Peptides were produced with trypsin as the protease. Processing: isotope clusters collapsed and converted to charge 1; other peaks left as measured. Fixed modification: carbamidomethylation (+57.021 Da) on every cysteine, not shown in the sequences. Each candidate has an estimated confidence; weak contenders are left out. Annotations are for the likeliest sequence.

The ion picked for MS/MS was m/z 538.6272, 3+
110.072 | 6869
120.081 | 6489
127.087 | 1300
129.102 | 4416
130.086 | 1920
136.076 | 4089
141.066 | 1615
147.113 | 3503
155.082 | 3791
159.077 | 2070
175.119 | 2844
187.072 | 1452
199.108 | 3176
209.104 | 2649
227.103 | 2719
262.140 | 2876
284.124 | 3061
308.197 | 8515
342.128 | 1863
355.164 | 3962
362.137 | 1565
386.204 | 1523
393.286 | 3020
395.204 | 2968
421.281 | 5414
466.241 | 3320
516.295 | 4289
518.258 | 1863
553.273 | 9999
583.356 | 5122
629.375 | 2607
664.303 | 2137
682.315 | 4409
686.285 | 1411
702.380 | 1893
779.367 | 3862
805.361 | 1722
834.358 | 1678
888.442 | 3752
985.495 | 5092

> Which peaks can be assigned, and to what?
y_1 +K 147.113; y_4 +DQQ 518.258; y_6 +AI 702.380; y_8 +GE 888.442; y_9 +P 985.495; b_2 +HA 209.104; b_5 +PPL 516.295; b_6 +I 629.375; y_1-H2O 129.102; y_1-NH3 130.086; y_3-NH3 386.204; int PGE 284.124; int PPL 308.197; int PGEA 355.164; int PPLI 421.281; Imm-H 110.072

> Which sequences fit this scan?
HAPPLIPGEAIDQQK
Conf.: 0.99

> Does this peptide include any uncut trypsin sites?
Count: 0.

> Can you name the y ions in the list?
y1, y4, y6, y8 and y9.

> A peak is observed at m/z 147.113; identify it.
Ion y_1 is the peak at m/z 147.113: the last residue (K), charge 1+.